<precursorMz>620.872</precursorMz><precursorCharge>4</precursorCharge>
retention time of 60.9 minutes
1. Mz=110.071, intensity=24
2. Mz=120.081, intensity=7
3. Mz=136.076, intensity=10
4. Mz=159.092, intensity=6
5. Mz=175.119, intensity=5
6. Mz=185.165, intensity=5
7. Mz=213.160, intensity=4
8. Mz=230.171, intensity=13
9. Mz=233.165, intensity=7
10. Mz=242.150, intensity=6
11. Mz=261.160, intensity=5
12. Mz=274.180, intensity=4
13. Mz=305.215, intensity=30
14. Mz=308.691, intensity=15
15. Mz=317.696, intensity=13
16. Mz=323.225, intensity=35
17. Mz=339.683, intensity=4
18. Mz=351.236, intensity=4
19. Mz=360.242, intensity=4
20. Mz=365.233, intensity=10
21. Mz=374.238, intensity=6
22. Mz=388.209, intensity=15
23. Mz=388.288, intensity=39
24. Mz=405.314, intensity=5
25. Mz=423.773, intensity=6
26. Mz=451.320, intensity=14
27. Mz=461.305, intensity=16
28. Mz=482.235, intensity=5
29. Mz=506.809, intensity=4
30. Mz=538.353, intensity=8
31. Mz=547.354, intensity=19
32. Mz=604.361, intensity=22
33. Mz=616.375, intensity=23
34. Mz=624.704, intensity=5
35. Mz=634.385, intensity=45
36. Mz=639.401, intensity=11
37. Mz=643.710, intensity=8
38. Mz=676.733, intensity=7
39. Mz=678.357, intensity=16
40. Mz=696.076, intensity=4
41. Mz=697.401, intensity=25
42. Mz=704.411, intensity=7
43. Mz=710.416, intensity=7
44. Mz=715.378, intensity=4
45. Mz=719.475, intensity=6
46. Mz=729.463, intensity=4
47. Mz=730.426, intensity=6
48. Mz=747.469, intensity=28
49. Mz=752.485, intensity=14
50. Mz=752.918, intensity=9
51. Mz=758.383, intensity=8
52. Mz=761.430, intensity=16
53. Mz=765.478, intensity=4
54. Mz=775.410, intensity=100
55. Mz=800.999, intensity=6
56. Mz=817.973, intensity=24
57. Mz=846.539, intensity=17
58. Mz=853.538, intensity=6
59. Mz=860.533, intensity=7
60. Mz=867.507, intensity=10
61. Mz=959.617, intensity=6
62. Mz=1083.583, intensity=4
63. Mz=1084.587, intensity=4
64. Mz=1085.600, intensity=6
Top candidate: K[+304.2071]NSLVLQWK[+304.2071]PPVYSGR (confidence 99%)
Intensity explained: 63% | Cleavages seen: 11 of 15 | Protein match: Myomesin-1 (Myom1, Q62234) | Observed mass: 2479.459 Da
Peak assignments: imm(Y) at 136.076, imm(W) at 159.092, y1 at 175.119, internal LV-CO at 185.165, internal LV at 213.160, internal LQ at 242.150, b2++ at 274.180, whole tag at 305.215, b3-H2O++ at 308.691, b3++ at 317.696, y6++ at 339.683, b4-H2O++ at 365.233, b4++ at 374.238, y7++ at 388.209, a1 at 405.314, b5++ at 423.773, y4 at 482.235, b2 at 547.354, y8++ at 604.361, b3 at 634.385, y6 at 678.357, y9++ at 697.401, a4 at 719.475, b4-H2O at 729.463, b4 at 747.469, y10-NH3++ at 752.918, y7-NH3 at 758.383, y10++ at 761.430, y7 at 775.410, y11++ at 817.973, b5 at 846.539, b9++ at 853.538, internal LQWK[+304.2071] at 860.533, y12++ at 867.507, b6 at 959.617

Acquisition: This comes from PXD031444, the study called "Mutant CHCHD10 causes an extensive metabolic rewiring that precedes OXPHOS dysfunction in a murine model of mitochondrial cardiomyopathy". The sample was taken from Mus musculus. Digest: trypsin. The peptide ions were fragmented by HCD; the mass spectrometer was Orbitrap Fusion Lumos.